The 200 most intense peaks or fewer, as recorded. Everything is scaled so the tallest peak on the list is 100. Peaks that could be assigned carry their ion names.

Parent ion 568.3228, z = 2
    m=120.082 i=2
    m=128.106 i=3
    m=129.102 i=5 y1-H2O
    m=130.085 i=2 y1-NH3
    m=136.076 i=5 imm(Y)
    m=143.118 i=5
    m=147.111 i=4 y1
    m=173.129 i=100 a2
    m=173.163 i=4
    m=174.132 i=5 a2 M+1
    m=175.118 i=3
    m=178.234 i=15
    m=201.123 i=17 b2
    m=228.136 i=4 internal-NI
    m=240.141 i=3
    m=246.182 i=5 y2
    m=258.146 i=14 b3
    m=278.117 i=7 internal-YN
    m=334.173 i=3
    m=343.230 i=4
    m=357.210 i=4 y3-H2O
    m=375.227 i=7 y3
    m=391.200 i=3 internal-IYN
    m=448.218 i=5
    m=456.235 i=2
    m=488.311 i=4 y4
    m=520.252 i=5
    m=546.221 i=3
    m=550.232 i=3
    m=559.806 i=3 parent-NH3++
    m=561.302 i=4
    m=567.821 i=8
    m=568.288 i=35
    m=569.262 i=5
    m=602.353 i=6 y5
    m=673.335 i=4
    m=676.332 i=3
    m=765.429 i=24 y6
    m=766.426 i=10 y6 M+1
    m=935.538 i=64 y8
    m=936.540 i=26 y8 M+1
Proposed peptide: TVGIYNIEVK
Match confidence: very high
Modified residues: none | Monoisotopic mass: 1134.6285 Da | Precursor mass error: +2.3 ppm | Cleavages seen: 8 of 9 | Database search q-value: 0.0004 | From protein: Large ribosomal subunit protein bL9c (rpl9, M9PR02) | Position in protein: 128-137 | Measured neutral mass: 1134.631 Da | Residues whose order the peaks leave open: T1-V2

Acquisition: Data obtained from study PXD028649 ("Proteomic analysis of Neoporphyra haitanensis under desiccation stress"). The biological material was derived from Pyropia haitanensis. Conditions of this sample: material: thalli; treatment: desiccation to 5% relative water content. The digesting enzyme was trypsin. The measurements used Orbitrap Fusion Lumos as the mass spectrometer and HCD for fragmentation.